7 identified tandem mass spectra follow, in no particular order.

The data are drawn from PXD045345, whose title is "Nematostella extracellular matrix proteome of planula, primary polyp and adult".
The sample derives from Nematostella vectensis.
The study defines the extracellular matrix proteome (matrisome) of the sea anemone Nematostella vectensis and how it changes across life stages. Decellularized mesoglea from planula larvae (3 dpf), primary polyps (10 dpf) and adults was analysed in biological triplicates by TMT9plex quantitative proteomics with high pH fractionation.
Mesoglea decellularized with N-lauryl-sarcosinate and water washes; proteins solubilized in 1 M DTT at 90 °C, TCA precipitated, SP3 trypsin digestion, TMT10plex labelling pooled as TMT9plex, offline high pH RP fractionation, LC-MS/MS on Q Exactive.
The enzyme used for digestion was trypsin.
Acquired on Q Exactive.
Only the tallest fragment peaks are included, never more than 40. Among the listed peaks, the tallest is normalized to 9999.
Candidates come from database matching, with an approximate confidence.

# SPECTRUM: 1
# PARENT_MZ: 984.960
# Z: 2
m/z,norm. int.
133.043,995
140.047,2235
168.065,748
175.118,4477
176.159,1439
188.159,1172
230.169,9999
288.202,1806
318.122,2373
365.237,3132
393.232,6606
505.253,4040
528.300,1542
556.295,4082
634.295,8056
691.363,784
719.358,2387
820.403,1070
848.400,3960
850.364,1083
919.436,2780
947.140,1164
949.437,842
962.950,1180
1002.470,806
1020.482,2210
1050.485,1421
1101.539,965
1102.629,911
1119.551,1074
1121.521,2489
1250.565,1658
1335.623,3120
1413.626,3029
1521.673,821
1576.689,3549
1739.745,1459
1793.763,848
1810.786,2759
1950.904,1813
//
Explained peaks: tag ion 230.17; y5 634.30; b1 393.23; y1 175.12; b2 556.30; y4 505.25; b4 848.40; y13 1576.69; a1 365.24; b9 1335.62; y12 1413.63; b5 919.44; y10 1121.52; b3 719.36; y2-NH3 318.12; b6 1020.48; y11 1250.57; a2 528.30; y9 1050.49; y7 850.36; b7 1119.55; a4 820.40; imm. C(cam) 133.04; b7-H2O 1101.54; y8 949.44; b6-H2O 1002.47; a3 691.36
ID: [TMT6plex]-YYYEATVTDEGLC[Carbamidomethyl]R 99%
Formula: C84[13C]4H130N19[15N]O29S | Calculated monoisotopic mass: 1967.9138 Da | Explained intensity: 81% | Protein match: ATP-dependent RNA helicase (NEMVEDRAFT_v1g199320, A7RMK9) | Organism: Nematostella vectensis | Measured neutral mass: 1967.905 Da | Order taken from the database: T8-D9, G11-C13

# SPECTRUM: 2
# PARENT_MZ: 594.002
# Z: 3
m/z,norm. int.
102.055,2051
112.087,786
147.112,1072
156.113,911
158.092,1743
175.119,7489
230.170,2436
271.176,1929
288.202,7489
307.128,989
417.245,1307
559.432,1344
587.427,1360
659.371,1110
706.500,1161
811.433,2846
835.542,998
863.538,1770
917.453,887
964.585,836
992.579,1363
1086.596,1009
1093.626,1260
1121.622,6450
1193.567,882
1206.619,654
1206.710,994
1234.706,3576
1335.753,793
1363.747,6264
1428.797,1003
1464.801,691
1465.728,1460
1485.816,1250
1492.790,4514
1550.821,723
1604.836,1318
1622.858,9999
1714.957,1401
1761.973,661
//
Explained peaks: y1 175.12; y2 288.20; b5 1121.62; b7 1363.75; b8 1492.79; b6 1234.71; tag ion 230.17; imm. E 102.06; y2-NH3 271.18; b3 863.54; y1-NH3 158.09; b4 992.58; b1 587.43; a1 559.43; y3 417.25; a5 1093.63; a2 706.50; y5 659.37; a3 835.54; a6 1206.71; y7 917.45; y9 1193.57; a4 964.59; a7 1335.75; imm. R-NH3 112.09; a8 1464.80
ID: [TMT6plex]-K[TMT6plex]FEEELEELR 99%
Formula: C74[13C]8H132N16[15N]2O25 | Calculated monoisotopic mass: 1778.9820 Da | Explained intensity: 71% | Protein match: FK506-binding protein 15-like domain-containing protein (NEMVEDRAFT_v1g245849, A7SKD8) | Organism: Nematostella vectensis | Measured neutral mass: 1778.984 Da | Order taken from the database: F2-E3

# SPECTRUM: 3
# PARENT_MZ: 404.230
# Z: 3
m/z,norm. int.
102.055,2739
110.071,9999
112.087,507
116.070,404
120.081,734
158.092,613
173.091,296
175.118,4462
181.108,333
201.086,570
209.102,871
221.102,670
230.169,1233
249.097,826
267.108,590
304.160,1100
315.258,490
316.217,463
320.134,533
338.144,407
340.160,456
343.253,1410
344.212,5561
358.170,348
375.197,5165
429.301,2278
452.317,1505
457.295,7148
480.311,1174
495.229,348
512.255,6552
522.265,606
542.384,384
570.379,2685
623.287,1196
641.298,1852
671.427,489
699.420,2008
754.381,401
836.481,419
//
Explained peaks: imm. H 110.07; b2 457.30; y4 512.26; b1 344.21; y3 375.20; y1 175.12; imm. E 102.06; b3 570.38; a2 429.30; b4 699.42; y5 641.30; tag ion 230.17; y5-H2O 623.29; y2 304.16; int. HA 209.10; int. EH-H2O 249.10; y1-NH3 158.09; int. EH 267.11; int. AE 201.09; int. EHA-H2O 320.13; imm. R-NH3 112.09; a4 671.43; a1 316.22; b5 836.48; int. EHA 338.14; y6 754.38; a3 542.38; y3-NH3 358.17; y4-NH3 495.23; int. HA-CO 181.11; int. AE-CO 173.09
ID: [TMT6plex]-NLLEHAER 99%
Formula: C49[13C]4H88N15[15N]O16 | Calculated monoisotopic mass: 1209.6669 Da | Explained intensity: 89% | Protein match: Metaxin glutathione S-transferase domain-containing protein (NEMVEDRAFT_v1g248646, A7T341) | Organism: Nematostella vectensis | Measured neutral mass: 1209.668 Da | Order taken from the database: none

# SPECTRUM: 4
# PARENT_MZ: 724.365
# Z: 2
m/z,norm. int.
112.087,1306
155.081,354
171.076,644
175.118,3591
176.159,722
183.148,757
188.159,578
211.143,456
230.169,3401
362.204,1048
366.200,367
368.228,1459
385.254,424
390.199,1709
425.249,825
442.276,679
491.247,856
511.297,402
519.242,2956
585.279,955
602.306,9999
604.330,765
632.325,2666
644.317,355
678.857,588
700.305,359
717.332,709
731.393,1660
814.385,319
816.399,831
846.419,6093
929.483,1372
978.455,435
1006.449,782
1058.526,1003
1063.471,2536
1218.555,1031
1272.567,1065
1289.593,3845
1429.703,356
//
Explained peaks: y5 602.31; b5 846.42; y1 175.12; tag ion 230.17; b2 519.24; b3 632.33; b7 1063.47; b1 390.20; b4 731.39; y3-NH3 368.23; y8 929.48; imm. R-NH3 112.09; a1 362.20; y9 1058.53; y5-NH3 585.28; a2 491.25; y7 816.40; y4-NH3 425.25; b6 1006.45; a3 604.33; int. PL-CO 183.15; y6 717.33; y4 442.28; int. PL 211.14; a6 978.46; y3 385.25; y6-NH3 700.31; int. GP 155.08
ID: [TMT6plex]-C[Carbamidomethyl]EIVDC[Carbamidomethyl]GPLR 99%
Formula: C57[13C]4H103N16[15N]O19S2 | Calculated monoisotopic mass: 1446.7162 Da | Explained intensity: 83% | Protein match: Sushi domain-containing protein (NEMVEDRAFT_v1g20002, A7SIF8) | Organism: Nematostella vectensis | Measured neutral mass: 1446.715 Da | Order taken from the database: P8-L9

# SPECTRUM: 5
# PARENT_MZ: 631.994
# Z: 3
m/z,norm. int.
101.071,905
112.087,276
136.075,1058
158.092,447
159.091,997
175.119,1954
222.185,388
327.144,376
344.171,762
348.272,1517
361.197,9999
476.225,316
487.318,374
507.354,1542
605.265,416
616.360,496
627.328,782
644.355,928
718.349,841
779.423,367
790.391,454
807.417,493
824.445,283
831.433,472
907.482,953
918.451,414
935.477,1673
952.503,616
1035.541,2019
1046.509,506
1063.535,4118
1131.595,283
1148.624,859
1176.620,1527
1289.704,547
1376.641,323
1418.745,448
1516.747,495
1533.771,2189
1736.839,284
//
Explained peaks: y2 361.20; b6 1063.54; b10 1533.77; a6 1035.54; y1 175.12; b5 935.48; b7 1176.62; imm. Y 136.08; imm. W 159.09; a5 907.48; b3 644.36; imm. Q 101.07; a7 1148.62; y5 718.35; b3-NH3 627.33; y2-NH3 344.17; b8 1289.70; b6-NH3 1046.51; a3 616.36; b10-NH3 1516.75; b4 807.42; y6 831.43; b4-NH3 790.39; b9 1418.75; y1-NH3 158.09; y4 605.27; b5-NH3 918.45; a2 487.32; a4 779.42; y3 476.23; imm. R-NH3 112.09
ID: [TMT6plex]-REEYQQILEDWR 99%
Formula: C81[13C]4H129N22[15N]O26 | Calculated monoisotopic mass: 1892.9584 Da | Explained intensity: 87% | Protein match: Small G protein signaling modulator 1-like protein (NEMVEDRAFT_v1g163111, A7RV83) | Organism: Nematostella vectensis | Measured neutral mass: 1892.960 Da | Order taken from the database: R1-E3

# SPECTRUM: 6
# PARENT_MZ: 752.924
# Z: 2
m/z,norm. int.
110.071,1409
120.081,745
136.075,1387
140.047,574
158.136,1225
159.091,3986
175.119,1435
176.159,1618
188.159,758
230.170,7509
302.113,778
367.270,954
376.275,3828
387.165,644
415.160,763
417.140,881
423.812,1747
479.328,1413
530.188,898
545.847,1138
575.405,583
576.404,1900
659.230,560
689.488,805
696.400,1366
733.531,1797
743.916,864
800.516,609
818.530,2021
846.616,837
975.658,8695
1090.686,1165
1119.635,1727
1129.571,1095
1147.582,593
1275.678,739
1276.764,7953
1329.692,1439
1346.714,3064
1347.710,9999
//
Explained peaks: y4 975.66; y6 1276.76; tag ion 230.17; imm. W 159.09; y1 376.28; y2 733.53; y4-H2O 2+ 479.33; y7 2+ 696.40; y5 1090.69; y5 2+ 545.85; b7 1129.57; b4 530.19; int. DWD 417.14; parent-H2O 2+ 743.92; y3 846.62; int. DW 302.11; b3 415.16; a3 387.17; b5 659.23
ID: [Acetyl]-ADWDEIK[TMT6plex]K[TMT6plex] 99%
Formula: C63[13C]8H111N13[15N]2O20 | Calculated monoisotopic mass: 1503.8339 Da | Explained intensity: 57% | Protein match: E3 UFM1-protein ligase 1 homolog (v1g184952, A7S2N8) | Organism: Nematostella vectensis | Measured neutral mass: 1503.833 Da | Order taken from the database: none

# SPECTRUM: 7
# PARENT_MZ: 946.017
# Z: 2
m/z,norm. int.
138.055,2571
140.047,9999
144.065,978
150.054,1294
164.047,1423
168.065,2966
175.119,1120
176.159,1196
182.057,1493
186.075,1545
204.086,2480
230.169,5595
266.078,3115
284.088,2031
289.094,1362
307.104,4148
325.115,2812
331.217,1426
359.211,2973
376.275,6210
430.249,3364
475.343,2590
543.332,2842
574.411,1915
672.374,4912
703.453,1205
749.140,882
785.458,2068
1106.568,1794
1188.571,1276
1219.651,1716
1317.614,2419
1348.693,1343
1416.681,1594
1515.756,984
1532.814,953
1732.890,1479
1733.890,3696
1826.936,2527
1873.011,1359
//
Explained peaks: y1 376.28; tag ion 230.17; b4 672.37; b2 430.25; b1 359.21; b3 543.33; y2 475.34; b9 1317.61; b5 785.46; y3 574.41; y7 1106.57; y8 1219.65; b10 1416.68; a1 331.22; y9 1348.69; b8 1188.57; y4 703.45; b11 1515.76; y11 1532.81
ID: [TMT6plex]-EALELC[Carbamidomethyl]NEEVVK[TMT6plex] 99%
Formula: C76[13C]8H141N17[15N]2O27S | Calculated monoisotopic mass: 1890.0174 Da | Explained intensity: 48% | Protein match: Arsenite methyltransferase (NEMVEDRAFT_v1g98842, A7RZM6) | Organism: Nematostella vectensis | Measured neutral mass: 1890.019 Da | Order taken from the database: C6-E8